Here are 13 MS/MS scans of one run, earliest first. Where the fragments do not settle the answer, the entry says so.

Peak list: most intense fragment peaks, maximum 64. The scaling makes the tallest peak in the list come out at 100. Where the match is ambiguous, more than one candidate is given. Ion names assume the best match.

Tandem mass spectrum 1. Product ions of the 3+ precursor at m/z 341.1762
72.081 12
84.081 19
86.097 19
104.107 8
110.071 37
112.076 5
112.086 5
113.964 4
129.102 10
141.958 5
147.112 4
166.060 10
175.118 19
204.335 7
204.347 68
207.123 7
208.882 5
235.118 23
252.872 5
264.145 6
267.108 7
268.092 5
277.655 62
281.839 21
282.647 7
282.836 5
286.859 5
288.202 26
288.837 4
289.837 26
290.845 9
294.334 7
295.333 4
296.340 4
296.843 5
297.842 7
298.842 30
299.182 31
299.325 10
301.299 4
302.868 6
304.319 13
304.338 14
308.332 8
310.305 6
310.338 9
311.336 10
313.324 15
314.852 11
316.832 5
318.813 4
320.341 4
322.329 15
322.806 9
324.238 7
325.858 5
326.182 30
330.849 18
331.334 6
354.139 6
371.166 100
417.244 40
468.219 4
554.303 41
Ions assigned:
175.118 → y1
288.202 → y2
417.244 → y3
554.303 → y4
277.655 → y4++
326.182 → y5++
371.166 → b3
468.219 → b4
354.139 → b3-NH3
207.123 → internal PH-CO
235.118 → internal PH
267.108 → internal HE
86.097 → immonium L/I
110.071 → immonium H
112.086 → immonium R-NH3
Rank 1: (ac)-RGDPHELR
Match confidence: high, 85%
Calculated monoisotopic mass: 1020.5101 Da

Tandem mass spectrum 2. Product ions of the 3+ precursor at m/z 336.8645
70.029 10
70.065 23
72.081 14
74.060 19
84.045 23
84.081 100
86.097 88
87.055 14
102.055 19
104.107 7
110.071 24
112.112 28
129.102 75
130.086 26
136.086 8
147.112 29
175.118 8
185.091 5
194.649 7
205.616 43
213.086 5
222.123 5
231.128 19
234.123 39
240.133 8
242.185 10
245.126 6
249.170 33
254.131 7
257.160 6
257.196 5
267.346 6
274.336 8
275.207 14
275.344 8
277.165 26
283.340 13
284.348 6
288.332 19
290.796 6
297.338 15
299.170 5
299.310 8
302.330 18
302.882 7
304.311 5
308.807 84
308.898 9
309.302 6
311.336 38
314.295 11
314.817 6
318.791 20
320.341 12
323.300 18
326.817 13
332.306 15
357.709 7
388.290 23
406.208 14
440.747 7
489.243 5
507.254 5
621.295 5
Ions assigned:
147.112 → y1
74.060 → y1++
275.207 → y2
388.290 → y3
194.649 → y3++
277.165 → b2
406.208 → b3
507.254 → b4
254.131 → b4++
621.295 → b5
129.102 → y1-H2O
130.086 → y1-NH3
257.196 → y2-H2O
357.709 → y6-H2O++
489.243 → b4-H2O
245.126 → b4-H2O++
112.112 → a1
249.170 → a2
84.045 → immonium E-H2O
84.081 → immonium K-NH3
86.097 → immonium L/I
87.055 → immonium N
102.055 → immonium E
110.071 → immonium H
Rank 1: (+26)-IHETNLKK
Match confidence: high, 90%
Calculated monoisotopic mass: 1007.5764 Da

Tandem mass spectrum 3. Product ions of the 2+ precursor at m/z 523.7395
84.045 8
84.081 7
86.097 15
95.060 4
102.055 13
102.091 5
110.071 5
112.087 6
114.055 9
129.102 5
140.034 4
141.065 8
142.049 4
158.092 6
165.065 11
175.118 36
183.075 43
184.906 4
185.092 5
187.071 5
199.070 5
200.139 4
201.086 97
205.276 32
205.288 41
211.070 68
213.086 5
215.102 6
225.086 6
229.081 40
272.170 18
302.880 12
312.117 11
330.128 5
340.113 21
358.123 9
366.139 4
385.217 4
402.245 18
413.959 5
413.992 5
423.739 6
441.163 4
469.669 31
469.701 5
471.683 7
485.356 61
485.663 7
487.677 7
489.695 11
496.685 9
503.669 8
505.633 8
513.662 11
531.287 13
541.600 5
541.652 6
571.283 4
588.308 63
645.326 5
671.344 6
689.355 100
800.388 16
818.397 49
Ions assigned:
175.118 → y1
402.245 → y3
531.287 → y4
588.308 → y5
689.355 → y6
818.397 → y7
142.049 → b1
229.081 → b2
358.123 → b3
158.092 → y1-NH3
385.217 → y3-NH3
571.283 → y5-NH3
671.344 → y6-H2O
800.388 → y7-H2O
211.070 → b2-H2O
340.113 → b3-H2O
441.163 → b4-H2O
114.055 → a1
201.086 → a2
330.128 → a3
187.071 → internal GE
84.045 → immonium E-H2O
86.097 → immonium L/I
102.055 → immonium E
112.087 → immonium R-NH3
Rank 1: (+26)-DSETGENIR
Match confidence: high, 90%
Calculated monoisotopic mass: 1045.4676 Da

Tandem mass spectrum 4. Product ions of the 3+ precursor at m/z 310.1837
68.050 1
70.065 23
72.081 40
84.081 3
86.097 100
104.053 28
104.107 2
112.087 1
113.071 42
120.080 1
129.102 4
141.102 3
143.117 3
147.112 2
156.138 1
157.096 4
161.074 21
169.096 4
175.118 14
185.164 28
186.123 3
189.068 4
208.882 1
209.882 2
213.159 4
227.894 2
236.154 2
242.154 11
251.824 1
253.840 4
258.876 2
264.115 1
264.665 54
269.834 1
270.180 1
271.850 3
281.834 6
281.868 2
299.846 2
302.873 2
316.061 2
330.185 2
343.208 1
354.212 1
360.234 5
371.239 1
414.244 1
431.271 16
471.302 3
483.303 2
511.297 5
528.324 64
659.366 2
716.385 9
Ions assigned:
175.118 → y1
360.234 → y2
431.271 → y3
528.324 → y4
264.665 → y4++
659.366 → y5
330.185 → y5++
716.385 → y6
213.159 → b2
270.180 → b3
343.208 → y2-NH3
414.244 → y3-NH3
511.297 → y4-NH3
185.164 → a2
129.102 → internal VG-CO
141.102 → internal PA-CO
157.096 → internal VG
161.074 → internal GM-CO
169.096 → internal PA
189.068 → internal GM
354.212 → internal PAK(cam)
70.065 → immonium P
72.081 → immonium V
86.097 → immonium L/I
104.053 → immonium M
112.087 → immonium R-NH3
Rank 1: LVGMPAK(cam)R
Match confidence: moderate, 75%

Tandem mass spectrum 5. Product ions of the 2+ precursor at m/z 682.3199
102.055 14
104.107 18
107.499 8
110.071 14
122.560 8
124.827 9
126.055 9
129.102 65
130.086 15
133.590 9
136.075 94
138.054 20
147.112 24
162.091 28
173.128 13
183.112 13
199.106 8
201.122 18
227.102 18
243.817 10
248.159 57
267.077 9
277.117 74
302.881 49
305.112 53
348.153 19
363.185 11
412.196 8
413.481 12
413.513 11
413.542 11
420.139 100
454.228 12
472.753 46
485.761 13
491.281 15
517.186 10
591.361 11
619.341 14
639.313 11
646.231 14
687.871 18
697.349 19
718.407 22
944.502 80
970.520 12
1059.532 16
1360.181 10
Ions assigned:
147.112 → y1
248.159 → y2
363.185 → y3
491.281 → y4
619.341 → y5
718.407 → y6
944.502 → y8
472.753 → y8++
1059.532 → y9
305.112 → b2
420.139 → b3
517.186 → b4
646.231 → b5
129.102 → y1-H2O
130.086 → y1-NH3
162.091 → a1
277.117 → a2
199.106 → internal PE-CO
227.102 → internal PE
454.228 → internal PEVQ
697.349 → internal PEVQKD
102.055 → immonium E
136.075 → immonium Y
Rank 1: (+26)-YDDPEVQKDTK
Match confidence: high, 90%
Calculated monoisotopic mass: 1362.6303 Da

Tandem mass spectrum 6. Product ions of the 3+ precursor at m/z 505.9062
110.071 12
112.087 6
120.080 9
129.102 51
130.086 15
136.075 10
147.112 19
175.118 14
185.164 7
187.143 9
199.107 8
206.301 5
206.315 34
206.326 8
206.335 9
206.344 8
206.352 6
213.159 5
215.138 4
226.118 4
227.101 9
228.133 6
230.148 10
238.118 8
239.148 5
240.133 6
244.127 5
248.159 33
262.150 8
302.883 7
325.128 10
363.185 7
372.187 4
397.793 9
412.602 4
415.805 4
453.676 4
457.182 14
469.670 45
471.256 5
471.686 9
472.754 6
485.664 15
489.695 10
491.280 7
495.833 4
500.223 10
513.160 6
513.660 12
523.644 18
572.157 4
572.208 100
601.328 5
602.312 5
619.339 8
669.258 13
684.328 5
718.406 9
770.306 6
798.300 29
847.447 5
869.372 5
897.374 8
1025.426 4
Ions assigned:
147.112 → y1
248.159 → y2
363.185 → y3
491.280 → y4
619.339 → y5
718.406 → y6
847.447 → y7
472.754 → y8++
457.182 → b3
572.208 → b4
669.258 → b5
798.300 → b6
897.374 → b7
1025.426 → b8
129.102 → y1-H2O
130.086 → y1-NH3
230.148 → y2-H2O
601.328 → y5-H2O
602.312 → y5-NH3
770.306 → a6
869.372 → a7
199.107 → internal PE-CO
227.101 → internal PE
228.133 → internal VQ
244.127 → internal KD
372.187 → internal QKD
471.256 → internal VQKD
513.160 → internal YD(na)DP
112.087 → immonium R-NH3
136.075 → immonium Y
Rank 1: RYDDPEVQKDTK, carrying a sodium ion in place of a proton (+21.982 Da) at an undetermined site
Match confidence: high, 90%

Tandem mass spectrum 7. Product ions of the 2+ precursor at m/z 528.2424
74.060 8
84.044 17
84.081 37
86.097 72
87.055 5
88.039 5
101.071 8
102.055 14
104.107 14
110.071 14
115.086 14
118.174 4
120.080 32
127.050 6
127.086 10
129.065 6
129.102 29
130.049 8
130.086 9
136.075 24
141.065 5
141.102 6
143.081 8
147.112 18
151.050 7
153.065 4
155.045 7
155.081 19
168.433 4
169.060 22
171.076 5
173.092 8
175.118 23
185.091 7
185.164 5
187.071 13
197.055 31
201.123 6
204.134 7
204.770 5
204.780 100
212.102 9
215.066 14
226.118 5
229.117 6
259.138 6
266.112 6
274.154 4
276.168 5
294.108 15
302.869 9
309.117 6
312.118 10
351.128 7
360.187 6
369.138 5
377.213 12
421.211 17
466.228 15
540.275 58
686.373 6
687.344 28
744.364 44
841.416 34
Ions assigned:
175.118 → y1
276.168 → y2
377.213 → y3
540.275 → y4
687.344 → y5
744.364 → y6
841.416 → y7
421.211 → y7++
215.066 → b2
312.118 → b3
369.138 → b4
259.138 → y2-NH3
360.187 → y3-NH3
197.055 → b2-H2O
294.108 → b3-H2O
351.128 → b4-H2O
130.049 → a1
187.071 → a2
127.086 → internal GP-CO
155.081 → internal GP
212.102 → internal GPG
74.060 → immonium T
88.039 → immonium D
120.080 → immonium F
136.075 → immonium Y
Rank 1: (ac)-DGPGFYTTR
Match confidence: high, 85%
Calculated monoisotopic mass: 1054.4720 Da

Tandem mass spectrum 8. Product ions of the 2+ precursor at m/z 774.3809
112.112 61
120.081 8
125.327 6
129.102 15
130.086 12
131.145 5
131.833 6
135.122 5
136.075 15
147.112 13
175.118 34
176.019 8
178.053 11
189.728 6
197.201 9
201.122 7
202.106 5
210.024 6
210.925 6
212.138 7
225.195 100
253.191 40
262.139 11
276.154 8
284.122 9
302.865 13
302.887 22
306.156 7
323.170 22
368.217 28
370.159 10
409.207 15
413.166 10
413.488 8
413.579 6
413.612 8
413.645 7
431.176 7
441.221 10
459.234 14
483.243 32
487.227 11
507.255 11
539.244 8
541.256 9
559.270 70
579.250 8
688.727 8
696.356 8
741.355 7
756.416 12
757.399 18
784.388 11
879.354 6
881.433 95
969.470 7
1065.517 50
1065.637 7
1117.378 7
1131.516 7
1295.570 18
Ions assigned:
147.112 → y1
276.154 → y2
559.270 → y5
784.388 → y7
881.433 → y8
441.221 → y8++
1065.517 → y10
1295.570 → y12
253.191 → b2
368.217 → b3
483.243 → b4
129.102 → y1-H2O
130.086 → y1-NH3
541.256 → y5-H2O
112.112 → a1
225.195 → a2
284.122 → internal PGE
323.170 → internal PPQ
413.166 → internal PGEE
507.255 → internal PSPPQ
Rank 1: (+26)-ILDDPSPPQPGEEK
Match confidence: moderate, 80%

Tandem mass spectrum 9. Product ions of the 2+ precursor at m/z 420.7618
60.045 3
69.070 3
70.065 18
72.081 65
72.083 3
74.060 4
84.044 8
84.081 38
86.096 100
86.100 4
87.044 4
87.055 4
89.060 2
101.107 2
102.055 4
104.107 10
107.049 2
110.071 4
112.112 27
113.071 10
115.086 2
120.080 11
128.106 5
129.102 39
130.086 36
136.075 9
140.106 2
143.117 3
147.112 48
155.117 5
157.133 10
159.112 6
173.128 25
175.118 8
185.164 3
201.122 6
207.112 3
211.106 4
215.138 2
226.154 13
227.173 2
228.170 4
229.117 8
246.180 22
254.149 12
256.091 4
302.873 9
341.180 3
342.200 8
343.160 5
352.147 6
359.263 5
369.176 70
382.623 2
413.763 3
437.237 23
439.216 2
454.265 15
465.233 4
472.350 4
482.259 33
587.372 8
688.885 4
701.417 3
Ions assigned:
147.112 → y1
246.180 → y2
359.263 → y3
472.350 → y4
587.372 → y5
701.417 → y6
140.106 → b1
254.149 → b2
369.176 → b3
482.259 → b4
129.102 → y1-H2O
130.086 → y1-NH3
228.170 → y2-H2O
352.147 → b3-NH3
465.233 → b4-NH3
112.112 → a1
226.154 → a2
341.180 → a3
454.265 → a4
201.122 → internal DL-CO
227.173 → internal LL
229.117 → internal DL
342.200 → internal DLL
343.160 → internal NDL
72.081 → immonium V
84.081 → immonium K-NH3
86.096 → immonium L/I
87.055 → immonium N
101.107 → immonium K
Rank 1: (+26)-LNDLLVK
Match confidence: high, 90%
Calculated monoisotopic mass: 839.5117 Da

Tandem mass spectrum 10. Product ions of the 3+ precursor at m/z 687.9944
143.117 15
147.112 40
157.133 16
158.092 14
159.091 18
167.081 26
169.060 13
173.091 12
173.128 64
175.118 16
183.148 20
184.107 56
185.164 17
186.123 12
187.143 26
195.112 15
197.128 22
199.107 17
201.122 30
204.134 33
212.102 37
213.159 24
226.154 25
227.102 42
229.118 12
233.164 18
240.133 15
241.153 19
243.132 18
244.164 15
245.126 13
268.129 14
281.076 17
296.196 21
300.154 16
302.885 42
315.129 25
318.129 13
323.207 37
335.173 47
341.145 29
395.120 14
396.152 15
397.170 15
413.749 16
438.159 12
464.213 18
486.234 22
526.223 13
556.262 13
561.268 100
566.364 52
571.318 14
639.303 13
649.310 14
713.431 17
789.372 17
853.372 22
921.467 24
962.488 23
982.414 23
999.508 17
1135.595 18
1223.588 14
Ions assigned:
147.112 → y1
204.134 → y2
335.173 → y3
464.213 → y4
561.268 → y5
853.372 → y7
982.414 → y8
1223.588 → y10
212.102 → b2
341.145 → b3
526.223 → b5
639.303 → b6
186.123 → y2-H2O
438.159 → b4-NH3
184.107 → a2
315.129 → internal AEN
Rank 1: (+26)-NAENAIEALKEYEPEMGK
Match confidence: high, 85%
Calculated monoisotopic mass: 2060.9725 Da

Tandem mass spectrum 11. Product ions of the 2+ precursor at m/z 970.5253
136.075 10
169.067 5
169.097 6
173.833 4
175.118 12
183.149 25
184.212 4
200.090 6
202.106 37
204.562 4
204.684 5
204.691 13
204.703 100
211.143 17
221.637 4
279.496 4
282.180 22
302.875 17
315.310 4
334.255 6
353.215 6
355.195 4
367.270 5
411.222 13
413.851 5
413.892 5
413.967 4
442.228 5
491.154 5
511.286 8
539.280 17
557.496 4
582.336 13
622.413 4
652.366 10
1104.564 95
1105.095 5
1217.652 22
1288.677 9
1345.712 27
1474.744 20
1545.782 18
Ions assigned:
175.118 → y1
1104.564 → y9
1217.652 → y10
1288.677 → y11
1345.712 → y12
1474.744 → y13
1545.782 → y14
282.180 → b3
652.366 → b7
169.097 → internal AP
183.149 → internal PL-CO
211.143 → internal PL
353.215 → internal APLA
411.222 → internal PLAE
539.280 → internal PLAEGA
136.075 → immonium Y
Rank 1: IAPLAEGALPYNLAELQ(deam)R
Match confidence: low, 45%
Next best: IAPLAEGALPYN(deam)LAELQR, very low, 35%
Same sequence; the site is what is uncertain.

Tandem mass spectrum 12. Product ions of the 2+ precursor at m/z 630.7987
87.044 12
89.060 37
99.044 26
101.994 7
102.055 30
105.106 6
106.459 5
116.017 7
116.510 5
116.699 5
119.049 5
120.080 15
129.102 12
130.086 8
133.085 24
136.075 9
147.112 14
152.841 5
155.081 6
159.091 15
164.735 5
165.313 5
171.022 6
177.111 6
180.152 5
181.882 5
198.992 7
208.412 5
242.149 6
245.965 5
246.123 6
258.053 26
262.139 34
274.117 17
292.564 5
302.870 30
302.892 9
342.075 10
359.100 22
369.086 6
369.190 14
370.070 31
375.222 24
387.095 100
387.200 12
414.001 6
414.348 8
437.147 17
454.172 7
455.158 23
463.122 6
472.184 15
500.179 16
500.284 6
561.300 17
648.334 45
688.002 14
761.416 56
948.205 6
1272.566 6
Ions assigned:
147.112 → y1
262.139 → y2
375.222 → y3
561.300 → y4
648.334 → y5
761.416 → y6
258.053 → b2
387.095 → b3
500.179 → b4
129.102 → y1-H2O
130.086 → y1-NH3
369.086 → b3-H2O
370.070 → b3-NH3
359.100 → a3
472.184 → a4
246.123 → internal SW-CO
274.117 → internal SW
369.190 → internal ISW-H2O
387.200 → internal ISW
500.284 → internal IISW
102.055 → immonium E
159.091 → immonium W
Rank 1: C(cam)N(-nh3)EIISWLDK
Match confidence: moderate, 75%

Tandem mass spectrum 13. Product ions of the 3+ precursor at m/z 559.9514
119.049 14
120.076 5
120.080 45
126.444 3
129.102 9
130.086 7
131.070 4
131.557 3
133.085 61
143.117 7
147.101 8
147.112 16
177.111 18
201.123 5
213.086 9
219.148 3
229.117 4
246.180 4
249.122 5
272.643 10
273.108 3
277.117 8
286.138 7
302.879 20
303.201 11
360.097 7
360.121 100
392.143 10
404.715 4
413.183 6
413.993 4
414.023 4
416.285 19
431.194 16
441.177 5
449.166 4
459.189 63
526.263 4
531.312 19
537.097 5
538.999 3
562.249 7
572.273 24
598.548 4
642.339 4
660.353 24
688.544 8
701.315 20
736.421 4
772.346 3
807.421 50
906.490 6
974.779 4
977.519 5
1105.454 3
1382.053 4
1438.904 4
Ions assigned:
147.112 → y1
246.180 → y2
303.201 → y3
416.285 → y4
531.312 → y5
660.353 → y6
807.421 → y7
906.490 → y8
977.519 → y9
213.086 → b2
360.121 → b3
459.189 → b4
572.273 → b5
701.315 → b6
772.346 → b7
129.102 → y1-H2O
130.086 → y1-NH3
642.339 → y6-H2O
441.177 → b4-H2O
431.194 → a4
201.123 → internal DL-CO
229.117 → internal DL
249.122 → internal FE-CO
277.117 → internal FE
286.138 → internal DLG
392.143 → internal FED
120.080 → immonium F
Rank 1: (+26)-ADM(ox)VIEAVFEDLGVK
Match confidence: high, 90%
Calculated monoisotopic mass: 1676.8331 Da

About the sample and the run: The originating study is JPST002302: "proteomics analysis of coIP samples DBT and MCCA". The sample material stems from Mus musculus. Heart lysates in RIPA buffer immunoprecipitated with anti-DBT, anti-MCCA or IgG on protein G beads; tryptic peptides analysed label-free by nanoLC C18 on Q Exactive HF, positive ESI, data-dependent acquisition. Conditions of this sample: treatment: anti-DBT antibody pull-down. For digestion, trypsin was used. Fragmented using HCD.